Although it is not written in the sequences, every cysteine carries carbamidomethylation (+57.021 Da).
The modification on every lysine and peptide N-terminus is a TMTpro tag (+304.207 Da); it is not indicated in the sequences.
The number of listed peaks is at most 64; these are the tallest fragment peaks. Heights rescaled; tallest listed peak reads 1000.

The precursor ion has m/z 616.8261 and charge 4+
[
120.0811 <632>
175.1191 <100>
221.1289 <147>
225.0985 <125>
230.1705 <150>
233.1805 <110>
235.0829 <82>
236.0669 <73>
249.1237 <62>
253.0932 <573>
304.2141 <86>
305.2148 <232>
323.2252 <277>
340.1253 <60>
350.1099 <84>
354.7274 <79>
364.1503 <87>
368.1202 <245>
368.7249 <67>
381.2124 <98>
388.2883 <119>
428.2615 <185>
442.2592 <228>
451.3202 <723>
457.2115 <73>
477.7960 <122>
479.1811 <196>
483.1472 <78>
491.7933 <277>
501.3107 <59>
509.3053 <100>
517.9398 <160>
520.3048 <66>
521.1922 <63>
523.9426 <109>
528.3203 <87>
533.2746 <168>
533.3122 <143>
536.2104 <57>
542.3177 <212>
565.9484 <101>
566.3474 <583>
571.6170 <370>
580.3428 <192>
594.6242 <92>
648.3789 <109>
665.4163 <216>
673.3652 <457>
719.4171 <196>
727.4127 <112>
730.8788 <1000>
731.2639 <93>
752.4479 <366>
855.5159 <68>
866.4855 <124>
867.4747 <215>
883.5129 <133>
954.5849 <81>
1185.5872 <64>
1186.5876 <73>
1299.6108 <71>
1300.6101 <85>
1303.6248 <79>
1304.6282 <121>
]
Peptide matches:
1. RGFAFVTFDDHDSVDK 99%
Intensity explained: 68%
Bonds covered: 10 of 15
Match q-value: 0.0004
Neutral mass: 2463.275 Da
Order taken from the database: R1-A4, F8-D9, S13-V14
Peaks accounted for: [(120.0811, "F immonium"), (221.1289, "int TF-CO"), (225.0985, "int DH-CO"), (249.1237, "int TF"), (253.0932, "int DH"), (305.2148, "whole tag"), (340.1253, "int HDS"), (364.1503, "int TFD"), (368.1202, "int DDH"), (368.7249, "b4++"), (442.2592, "b5++"), (451.3202, "y1"), (479.1811, "int TFDD"), (483.1472, "int DDHD"), (491.7933, "b6++"), (501.3107, "b2-NH3"), (533.2746, "b11+++"), (533.3122, "b7-H2O++"), (542.3177, "b7++"), (566.3474, "y2"), (571.6170, "b12+++"), (648.3789, "b3-NH3"), (673.3652, "b9++"), (719.4171, "b4-NH3"), (730.8788, "b10++"), (752.4479, "y4"), (855.5159, "a5"), (866.4855, "b5-NH3"), (867.4747, "y5"), (883.5129, "b5")]

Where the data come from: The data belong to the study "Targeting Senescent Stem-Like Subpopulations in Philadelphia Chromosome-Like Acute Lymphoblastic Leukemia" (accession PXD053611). Sample: Mus musculus. Sample conditions: run type: fraction series; material: leukemia cells from xenograft; health: CRLF2-rearranged Ph-like B-cell acute lymphoblastic leukemia; treatment: ruxolitinib in vivo; extract: TiO2 phosphopeptide enrichment; mixed channels: ruxolitinib 0, 3, 7, 28, 56 days in two xenograft models; fraction: 19. Proteolytic enzyme: trypsin. Measured on Q Exactive HF (HCD).